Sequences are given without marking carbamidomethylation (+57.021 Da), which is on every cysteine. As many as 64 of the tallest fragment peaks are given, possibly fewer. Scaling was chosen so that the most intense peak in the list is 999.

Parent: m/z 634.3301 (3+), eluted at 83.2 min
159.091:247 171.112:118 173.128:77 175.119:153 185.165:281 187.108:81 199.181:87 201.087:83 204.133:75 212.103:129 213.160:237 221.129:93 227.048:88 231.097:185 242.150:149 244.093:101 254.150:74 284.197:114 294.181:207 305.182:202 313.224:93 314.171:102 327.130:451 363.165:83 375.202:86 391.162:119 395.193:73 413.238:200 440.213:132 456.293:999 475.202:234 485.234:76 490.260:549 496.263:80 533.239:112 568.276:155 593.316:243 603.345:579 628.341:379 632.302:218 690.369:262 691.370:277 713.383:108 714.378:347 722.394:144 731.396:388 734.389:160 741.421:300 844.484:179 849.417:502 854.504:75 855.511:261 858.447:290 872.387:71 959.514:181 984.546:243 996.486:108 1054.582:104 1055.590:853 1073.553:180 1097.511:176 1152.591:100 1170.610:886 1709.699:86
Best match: AAVDAGFVPNDLQIGQTGK (0.99)
Elemental formula: C83H133N23O28 | Monoisotopic mass: 1899.9690 Da | Precursor error: -0.3 ppm | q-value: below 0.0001 | From protein: Electron transfer flavoprotein subunit alpha (g.34394, A0A1B6F2A1)
Matched peaks: 1170.610 (y11), 603.345 (y6), 490.260 (y5), 327.130 (PND internal), 731.396 (y7), 714.378 (y7-NH3), 632.302 (b7), 305.182 (y3), 959.514 (y9), 1073.553 (y10), 844.484 (y8), 568.276 (PNDLQ internal), 242.150 (b3), 440.213 (PNDL internal), 391.162 (DAGF internal), 244.093 (DAG internal), 375.202 (AGFV internal), 187.108 (y2-NH3), 485.234 (b6), 204.133 (y2)
Probably co-isolated: IVAEILGDPALR, charge 2, m/z 633.88; its peaks: 175.119 (y1), 213.160 (b2), 284.197 (b3), 413.238 (b4), 456.293 (y4), 628.341 (y6), 741.421 (y7), 854.504 (y8), 1054.582 (y10)

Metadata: Recorded for this sample: organism: Cuerna striata; material: spermatostyles (pooled from several males); extract: SDS-PAGE gel slice, in-gel tryptic digest; fraction: gel slice 4. For digestion, trypsin was used. These spectra were measured on Orbitrap Fusion Lumos.